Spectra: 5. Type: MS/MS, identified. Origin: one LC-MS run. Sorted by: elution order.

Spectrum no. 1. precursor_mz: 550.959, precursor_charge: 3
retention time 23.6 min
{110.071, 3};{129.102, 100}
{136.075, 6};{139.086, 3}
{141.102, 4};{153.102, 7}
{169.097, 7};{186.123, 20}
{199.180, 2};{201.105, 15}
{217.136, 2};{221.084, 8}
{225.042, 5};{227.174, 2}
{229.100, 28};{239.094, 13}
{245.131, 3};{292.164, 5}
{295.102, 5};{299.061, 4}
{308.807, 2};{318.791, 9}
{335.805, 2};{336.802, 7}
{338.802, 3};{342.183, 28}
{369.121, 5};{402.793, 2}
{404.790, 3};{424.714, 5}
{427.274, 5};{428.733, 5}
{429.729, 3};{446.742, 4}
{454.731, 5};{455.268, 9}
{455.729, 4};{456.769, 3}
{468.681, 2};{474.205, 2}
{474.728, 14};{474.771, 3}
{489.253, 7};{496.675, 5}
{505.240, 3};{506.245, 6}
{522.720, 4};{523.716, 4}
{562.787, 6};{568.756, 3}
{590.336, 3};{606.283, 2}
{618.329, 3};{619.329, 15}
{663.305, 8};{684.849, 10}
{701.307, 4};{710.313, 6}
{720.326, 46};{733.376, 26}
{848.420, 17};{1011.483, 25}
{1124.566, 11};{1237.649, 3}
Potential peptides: {"GKPMIIYKGGTSREGG": "99%"}
Elemental formula: C71H119N21O22S | Cleavages seen: 10 of 15 | Order taken from the database: G1-K2, S12-G16
Interpreted peaks:
{110.071, 3} = unassigned;{129.102, 100} = unassigned
{136.075, 6} = Y immonium;{139.086, 3} = unassigned
{141.102, 4} = unassigned;{153.102, 7} = unassigned
{169.097, 7} = b2-17;{186.123, 20} = b2
{199.180, 2} = unassigned;{201.105, 15} = unassigned
{217.136, 2} = unassigned;{221.084, 8} = unassigned
{225.042, 5} = unassigned;{227.174, 2} = unassigned
{229.100, 28} = unassigned;{239.094, 13} = unassigned
{245.131, 3} = unassigned;{292.164, 5} = unassigned
{295.102, 5} = unassigned;{299.061, 4} = unassigned
{308.807, 2} = unassigned;{318.791, 9} = unassigned
{335.805, 2} = unassigned;{336.802, 7} = unassigned
{338.802, 3} = unassigned;{342.183, 28} = internal PMI
{369.121, 5} = unassigned;{402.793, 2} = unassigned
{404.790, 3} = unassigned;{424.714, 5} = y9^2+
{427.274, 5} = unassigned;{428.733, 5} = unassigned
{429.729, 3} = unassigned;{446.742, 4} = unassigned
{454.731, 5} = unassigned;{455.268, 9} = internal PMII
{455.729, 4} = unassigned;{456.769, 3} = unassigned
{468.681, 2} = unassigned;{474.205, 2} = unassigned
{474.728, 14} = unassigned;{474.771, 3} = unassigned
{489.253, 7} = y14^3+;{496.675, 5} = unassigned
{505.240, 3} = y5;{506.245, 6} = y10^2+
{522.720, 4} = unassigned;{523.716, 4} = unassigned
{562.787, 6} = y11^2+;{568.756, 3} = unassigned
{590.336, 3} = unassigned;{606.283, 2} = y6
{618.329, 3} = internal PMIIY;{619.329, 15} = y12^2+
{663.305, 8} = y7;{684.849, 10} = y13^2+
{701.307, 4} = unassigned;{710.313, 6} = unassigned
{720.326, 46} = y8;{733.376, 26} = y14^2+
{848.420, 17} = y9;{1011.483, 25} = y10
{1124.566, 11} = y11;{1237.649, 3} = y12

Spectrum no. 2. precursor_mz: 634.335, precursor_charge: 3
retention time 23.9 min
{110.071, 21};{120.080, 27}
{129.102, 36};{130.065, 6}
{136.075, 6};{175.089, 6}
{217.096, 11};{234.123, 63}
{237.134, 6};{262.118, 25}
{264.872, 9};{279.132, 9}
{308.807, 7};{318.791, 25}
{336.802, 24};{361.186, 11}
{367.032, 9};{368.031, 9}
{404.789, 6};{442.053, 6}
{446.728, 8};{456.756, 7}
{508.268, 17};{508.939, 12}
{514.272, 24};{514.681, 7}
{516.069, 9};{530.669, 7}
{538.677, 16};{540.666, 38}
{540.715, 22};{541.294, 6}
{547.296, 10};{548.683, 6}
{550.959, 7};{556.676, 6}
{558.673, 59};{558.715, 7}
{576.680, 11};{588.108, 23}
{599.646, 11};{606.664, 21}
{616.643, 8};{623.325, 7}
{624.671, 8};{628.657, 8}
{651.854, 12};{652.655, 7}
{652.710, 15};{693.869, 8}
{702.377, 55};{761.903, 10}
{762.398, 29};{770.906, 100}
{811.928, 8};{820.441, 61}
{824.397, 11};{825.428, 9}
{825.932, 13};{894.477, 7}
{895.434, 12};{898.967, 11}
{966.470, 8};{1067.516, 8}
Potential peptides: {"NFVHTNLRKNNRQPY": "90%"}
Elemental formula: C83H129N29O23 | Cleavages seen: 5 of 14 | Order taken from the database: N1-F2, N6-Q13, P14-Y15
Interpreted peaks:
{110.071, 21} = H immonium;{120.080, 27} = F immonium
{129.102, 36} = unassigned;{130.065, 6} = unassigned
{136.075, 6} = Y immonium;{175.089, 6} = unassigned
{217.096, 11} = unassigned;{234.123, 63} = a2
{237.134, 6} = internal VH;{262.118, 25} = b2
{264.872, 9} = unassigned;{279.132, 9} = y2
{308.807, 7} = unassigned;{318.791, 25} = unassigned
{336.802, 24} = unassigned;{361.186, 11} = b3
{367.032, 9} = unassigned;{368.031, 9} = unassigned
{404.789, 6} = unassigned;{442.053, 6} = unassigned
{446.728, 8} = unassigned;{456.756, 7} = unassigned
{508.268, 17} = unassigned;{508.939, 12} = unassigned
{514.272, 24} = y12^3+;{514.681, 7} = unassigned
{516.069, 9} = unassigned;{530.669, 7} = unassigned
{538.677, 16} = unassigned;{540.666, 38} = unassigned
{540.715, 22} = unassigned;{541.294, 6} = unassigned
{547.296, 10} = b9-17^2+;{548.683, 6} = unassigned
{550.959, 7} = unassigned;{556.676, 6} = unassigned
{558.673, 59} = unassigned;{558.715, 7} = unassigned
{576.680, 11} = unassigned;{588.108, 23} = unassigned
{599.646, 11} = unassigned;{606.664, 21} = unassigned
{616.643, 8} = unassigned;{623.325, 7} = unassigned
{624.671, 8} = unassigned;{628.657, 8} = precursor-17^3+
{651.854, 12} = y10^2+;{652.655, 7} = unassigned
{652.710, 15} = unassigned;{693.869, 8} = y11-17^2+
{702.377, 55} = y11^2+;{761.903, 10} = y12-18^2+
{762.398, 29} = y12-17^2+;{770.906, 100} = y12^2+
{811.928, 8} = b13^2+;{820.441, 61} = y13^2+
{824.397, 11} = unassigned;{825.428, 9} = unassigned
{825.932, 13} = unassigned;{894.477, 7} = unassigned
{895.434, 12} = unassigned;{898.967, 11} = unassigned
{966.470, 8} = unassigned;{1067.516, 8} = unassigned
Looks chimeric with: MATAASSSSLEKS [z=2] - 824.40 (y8); 895.43 (y9); 966.47 (y10); 1067.52 (y11)

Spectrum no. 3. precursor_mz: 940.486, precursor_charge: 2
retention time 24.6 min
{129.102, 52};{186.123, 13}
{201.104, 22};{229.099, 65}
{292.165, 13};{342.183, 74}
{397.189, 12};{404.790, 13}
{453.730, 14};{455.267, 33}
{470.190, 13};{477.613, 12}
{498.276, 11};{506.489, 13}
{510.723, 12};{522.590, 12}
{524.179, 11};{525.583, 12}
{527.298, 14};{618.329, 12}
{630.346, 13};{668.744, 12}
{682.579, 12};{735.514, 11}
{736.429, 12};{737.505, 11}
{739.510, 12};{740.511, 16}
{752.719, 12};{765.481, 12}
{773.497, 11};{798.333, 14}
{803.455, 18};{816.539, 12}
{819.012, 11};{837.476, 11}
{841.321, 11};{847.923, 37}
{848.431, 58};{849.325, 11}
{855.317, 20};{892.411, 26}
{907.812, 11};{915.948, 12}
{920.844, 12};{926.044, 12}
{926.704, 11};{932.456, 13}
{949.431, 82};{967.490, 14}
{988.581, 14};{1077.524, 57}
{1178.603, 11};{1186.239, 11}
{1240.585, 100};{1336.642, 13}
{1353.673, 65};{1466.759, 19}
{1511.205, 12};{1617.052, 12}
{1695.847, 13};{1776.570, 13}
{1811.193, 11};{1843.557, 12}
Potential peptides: {"GKPMIIYKGGTSREGGQT": "90%"}
Elemental formula: C80H134N24O26S | Cleavages seen: 7 of 17 | Order taken from the database: G1-K2, P3-M4, G10-T18
Interpreted peaks:
{129.102, 52} = unassigned;{186.123, 13} = b2
{201.104, 22} = unassigned;{229.099, 65} = unassigned
{292.165, 13} = unassigned;{342.183, 74} = internal PMI
{397.189, 12} = b4-17;{404.790, 13} = unassigned
{453.730, 14} = unassigned;{455.267, 33} = internal PMII
{470.190, 13} = unassigned;{477.613, 12} = unassigned
{498.276, 11} = unassigned;{506.489, 13} = unassigned
{510.723, 12} = unassigned;{522.590, 12} = unassigned
{524.179, 11} = unassigned;{525.583, 12} = unassigned
{527.298, 14} = b5;{618.329, 12} = internal PMIIY
{630.346, 13} = unassigned;{668.744, 12} = unassigned
{682.579, 12} = unassigned;{735.514, 11} = unassigned
{736.429, 12} = unassigned;{737.505, 11} = unassigned
{739.510, 12} = unassigned;{740.511, 16} = unassigned
{752.719, 12} = unassigned;{765.481, 12} = unassigned
{773.497, 11} = unassigned;{798.333, 14} = unassigned
{803.455, 18} = b7;{816.539, 12} = unassigned
{819.012, 11} = unassigned;{837.476, 11} = unassigned
{841.321, 11} = unassigned;{847.923, 37} = y16^2+
{848.431, 58} = y16^2+ iso1;{849.325, 11} = unassigned
{855.317, 20} = unassigned;{892.411, 26} = y9
{907.812, 11} = unassigned;{915.948, 12} = unassigned
{920.844, 12} = unassigned;{926.044, 12} = unassigned
{926.704, 11} = unassigned;{932.456, 13} = unassigned
{949.431, 82} = y10;{967.490, 14} = unassigned
{988.581, 14} = b9;{1077.524, 57} = y11
{1178.603, 11} = unassigned;{1186.239, 11} = unassigned
{1240.585, 100} = y12;{1336.642, 13} = y13-17
{1353.673, 65} = y13;{1466.759, 19} = y14
{1511.205, 12} = unassigned;{1617.052, 12} = unassigned
{1695.847, 13} = unassigned;{1776.570, 13} = unassigned
{1811.193, 11} = unassigned;{1843.557, 12} = unassigned

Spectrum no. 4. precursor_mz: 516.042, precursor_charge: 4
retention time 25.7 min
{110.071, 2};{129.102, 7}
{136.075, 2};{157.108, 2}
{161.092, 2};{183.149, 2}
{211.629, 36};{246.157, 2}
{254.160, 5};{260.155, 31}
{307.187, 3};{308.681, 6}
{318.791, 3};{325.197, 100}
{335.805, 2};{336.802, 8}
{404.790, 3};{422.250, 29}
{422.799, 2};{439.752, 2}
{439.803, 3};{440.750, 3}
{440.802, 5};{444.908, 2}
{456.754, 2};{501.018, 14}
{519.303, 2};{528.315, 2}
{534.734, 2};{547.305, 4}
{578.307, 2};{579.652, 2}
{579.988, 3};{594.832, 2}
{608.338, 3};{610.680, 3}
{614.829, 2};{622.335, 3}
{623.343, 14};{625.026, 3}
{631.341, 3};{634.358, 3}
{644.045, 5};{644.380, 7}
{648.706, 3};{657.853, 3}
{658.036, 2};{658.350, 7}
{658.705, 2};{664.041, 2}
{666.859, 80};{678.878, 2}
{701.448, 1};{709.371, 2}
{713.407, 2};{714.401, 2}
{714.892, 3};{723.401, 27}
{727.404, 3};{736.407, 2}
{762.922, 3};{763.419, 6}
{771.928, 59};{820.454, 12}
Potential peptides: {"RPAPPPISGGGYRARPAKAAA": "99%"}
Elemental formula: C91H149N31O24 | Cleavages seen: 12 of 20 | Order taken from the database: R1-P2, G10-R15, P16-K18
Interpreted peaks:
{110.071, 2} = unassigned;{129.102, 7} = unassigned
{136.075, 2} = Y immonium;{157.108, 2} = unassigned
{161.092, 2} = y2;{183.149, 2} = unassigned
{211.629, 36} = b4^2+;{246.157, 2} = unassigned
{254.160, 5} = b2;{260.155, 31} = b5^2+
{307.187, 3} = b3-18;{308.681, 6} = b6^2+
{318.791, 3} = unassigned;{325.197, 100} = b3
{335.805, 2} = unassigned;{336.802, 8} = unassigned
{404.790, 3} = unassigned;{422.250, 29} = b4
{422.799, 2} = unassigned;{439.752, 2} = unassigned
{439.803, 3} = unassigned;{440.750, 3} = unassigned
{440.802, 5} = unassigned;{444.908, 2} = y14^3+
{456.754, 2} = b10-18^2+;{501.018, 14} = unassigned
{519.303, 2} = b5;{528.315, 2} = y6
{534.734, 2} = unassigned;{547.305, 4} = y17^3+
{578.307, 2} = unassigned;{579.652, 2} = y18^3+
{579.988, 3} = y18^3+ iso1;{594.832, 2} = y12^2+
{608.338, 3} = unassigned;{610.680, 3} = b18^3+
{614.829, 2} = y13-17^2+;{622.335, 3} = unassigned
{623.343, 14} = y13^2+;{625.026, 3} = unassigned
{631.341, 3} = unassigned;{634.358, 3} = b19^3+
{644.045, 5} = unassigned;{644.380, 7} = unassigned
{648.706, 3} = unassigned;{657.853, 3} = y14-18^2+
{658.036, 2} = b20^3+;{658.350, 7} = y14-17^2+
{658.705, 2} = unassigned;{664.041, 2} = unassigned
{666.859, 80} = y14^2+;{678.878, 2} = unassigned
{701.448, 1} = unassigned;{709.371, 2} = unassigned
{713.407, 2} = unassigned;{714.401, 2} = y15-18^2+
{714.892, 3} = y15-17^2+;{723.401, 27} = y15^2+
{727.404, 3} = unassigned;{736.407, 2} = unassigned
{762.922, 3} = y16-18^2+;{763.419, 6} = y16-17^2+
{771.928, 59} = y16^2+;{820.454, 12} = y17^2+

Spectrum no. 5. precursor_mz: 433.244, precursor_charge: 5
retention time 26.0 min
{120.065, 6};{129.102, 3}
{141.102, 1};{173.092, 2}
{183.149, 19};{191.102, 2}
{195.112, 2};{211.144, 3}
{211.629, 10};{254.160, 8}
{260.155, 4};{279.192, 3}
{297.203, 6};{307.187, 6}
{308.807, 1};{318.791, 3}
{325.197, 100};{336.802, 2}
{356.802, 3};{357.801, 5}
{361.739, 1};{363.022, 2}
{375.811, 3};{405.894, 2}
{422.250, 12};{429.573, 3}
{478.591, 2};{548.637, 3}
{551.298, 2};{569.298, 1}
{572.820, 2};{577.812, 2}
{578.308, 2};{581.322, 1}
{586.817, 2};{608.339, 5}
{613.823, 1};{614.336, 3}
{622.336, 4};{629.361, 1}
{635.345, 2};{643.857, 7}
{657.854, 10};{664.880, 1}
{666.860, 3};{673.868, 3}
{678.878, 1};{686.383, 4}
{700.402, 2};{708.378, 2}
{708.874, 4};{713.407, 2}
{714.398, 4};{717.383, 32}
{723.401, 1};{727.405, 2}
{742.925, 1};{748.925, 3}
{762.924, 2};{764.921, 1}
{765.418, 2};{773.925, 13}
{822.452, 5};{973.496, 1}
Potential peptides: {"RPAPPPISGGGYRARPAKAAAT": "90%"}
Elemental formula: C95H156N32O26 | Cleavages seen: 10 of 21 | Order taken from the database: R1-P2, G9-R15, P16-A20
Interpreted peaks:
{120.065, 6} = y1;{129.102, 3} = unassigned
{141.102, 1} = unassigned;{173.092, 2} = y2-18
{183.149, 19} = internal PI-28;{191.102, 2} = y2
{195.112, 2} = internal PP;{211.144, 3} = internal PI
{211.629, 10} = b4^2+;{254.160, 8} = b2
{260.155, 4} = b5^2+;{279.192, 3} = unassigned
{297.203, 6} = a3;{307.187, 6} = b3-18
{308.807, 1} = unassigned;{318.791, 3} = unassigned
{325.197, 100} = b3;{336.802, 2} = unassigned
{356.802, 3} = unassigned;{357.801, 5} = unassigned
{361.739, 1} = unassigned;{363.022, 2} = unassigned
{375.811, 3} = unassigned;{405.894, 2} = unassigned
{422.250, 12} = b4;{429.573, 3} = unassigned
{478.591, 2} = y15^3+;{548.637, 3} = y17^3+
{551.298, 2} = unassigned;{569.298, 1} = unassigned
{572.820, 2} = unassigned;{577.812, 2} = unassigned
{578.308, 2} = unassigned;{581.322, 1} = unassigned
{586.817, 2} = unassigned;{608.339, 5} = unassigned
{613.823, 1} = unassigned;{614.336, 3} = unassigned
{622.336, 4} = unassigned;{629.361, 1} = y7
{635.345, 2} = unassigned;{643.857, 7} = unassigned
{657.854, 10} = unassigned;{664.880, 1} = unassigned
{666.860, 3} = unassigned;{673.868, 3} = y14^2+
{678.878, 1} = unassigned;{686.383, 4} = unassigned
{700.402, 2} = unassigned;{708.378, 2} = y15-18^2+
{708.874, 4} = y15-17^2+;{713.407, 2} = unassigned
{714.398, 4} = unassigned;{717.383, 32} = y15^2+
{723.401, 1} = unassigned;{727.405, 2} = unassigned
{742.925, 1} = unassigned;{748.925, 3} = unassigned
{762.924, 2} = unassigned;{764.921, 1} = y16-18^2+
{765.418, 2} = y16-17^2+;{773.925, 13} = y16^2+
{822.452, 5} = y17^2+;{973.496, 1} = unassigned

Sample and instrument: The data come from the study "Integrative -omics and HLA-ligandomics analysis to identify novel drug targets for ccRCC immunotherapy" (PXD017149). The sample was obtained from Homo sapiens. HLA class I (W6/32) and class II (Tü39, L243) peptide complexes immunoaffinity purified from tissue; peptides analysed by reversed-phase nanoLC-MS/MS on LTQ Orbitrap, five technical replicates per sample; Proteome Discoverer search, unspecific cleavage, 5% FDR. Sample conditions: material: tumor tissue; clinical group: clear cell renal cell carcinoma; extract: HLA class II peptides (Tü39 and L243 immunoprecipitation). Protease: none. Measured on LTQ Orbitrap (HCD).